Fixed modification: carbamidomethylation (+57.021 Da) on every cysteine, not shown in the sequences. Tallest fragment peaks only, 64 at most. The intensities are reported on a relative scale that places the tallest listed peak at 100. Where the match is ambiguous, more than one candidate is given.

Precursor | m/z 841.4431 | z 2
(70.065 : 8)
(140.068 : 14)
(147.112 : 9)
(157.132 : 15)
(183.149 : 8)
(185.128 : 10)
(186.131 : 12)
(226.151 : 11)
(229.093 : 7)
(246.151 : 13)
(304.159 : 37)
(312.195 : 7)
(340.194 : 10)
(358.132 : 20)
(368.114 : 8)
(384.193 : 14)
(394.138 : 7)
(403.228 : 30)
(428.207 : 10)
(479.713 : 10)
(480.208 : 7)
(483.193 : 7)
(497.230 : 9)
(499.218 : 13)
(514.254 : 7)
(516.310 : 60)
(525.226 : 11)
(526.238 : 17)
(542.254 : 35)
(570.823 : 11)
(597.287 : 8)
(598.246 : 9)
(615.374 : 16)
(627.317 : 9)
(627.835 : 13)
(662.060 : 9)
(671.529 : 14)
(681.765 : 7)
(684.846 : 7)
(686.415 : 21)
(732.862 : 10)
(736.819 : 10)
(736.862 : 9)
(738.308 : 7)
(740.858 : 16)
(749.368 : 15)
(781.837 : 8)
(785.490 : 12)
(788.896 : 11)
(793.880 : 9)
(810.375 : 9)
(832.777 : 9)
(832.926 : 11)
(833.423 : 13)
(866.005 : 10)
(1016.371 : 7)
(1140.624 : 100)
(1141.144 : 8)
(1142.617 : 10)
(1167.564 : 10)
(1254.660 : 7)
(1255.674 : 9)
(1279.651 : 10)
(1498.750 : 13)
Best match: AIENNPEEVAVLVER
Certainty: 0.99
Elemental formula: C72H120N20O26 | Theoretical neutral mass: 1680.8683 Da | Explained intensity: 57% | Cleavages seen: 10 of 14 | From protein: DUF1641 domain-containing protein (HFX_0118, I3R0V0) | Organism: Haloferax mediterranei | Precursor neutral mass: 1680.872 Da | Order not shown by the fragments: A1-I2, P6-E8, E14-R15
Marked peaks: 304.159 -> y2 | 403.228 -> y3 | 516.310 -> y4 | 615.374 -> y5 | 686.415 -> y6 | 785.490 -> y7 | 1140.624 -> y10 | 570.823 -> y10^2 | 1254.660 -> y11 | 627.835 -> y11^2 | 684.846 -> y12^2 | 749.368 -> y13^2 | 185.128 -> b2 | 428.207 -> b4 | 542.254 -> b5 | 1279.651 -> b12 | 740.858 -> y13-NH3^2 | 525.226 -> b5-NH3 | 157.132 -> a2 | 832.926 -> parent-NH3^2 | 229.093 -> internal-NN | 358.132 -> internal-ENN | 70.065 -> imm. P | 833.423 -> parent-NH3^2 M+1 | 1255.674 -> y11 M+1

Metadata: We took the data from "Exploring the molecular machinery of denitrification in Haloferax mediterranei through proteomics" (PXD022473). Organism(s): Haloferax mediterranei ATCC 33500. Sample conditions: strain: R-4 (ATCC 33500); material: membrane fraction (detergent micelles); genotype: wild type; treatment: anaerobic with 50 mM nitrate (denitrifying); time: 6 days anaerobic incubation; medium: 20% salt water with 0.5% yeast extract; extract: Triton X-100 solubilised membrane proteins; method: reversed-phase peptide LC, positive ESI QTOF, Auto MS/MS. Digested with trypsin. Note that fragmentation was by CID.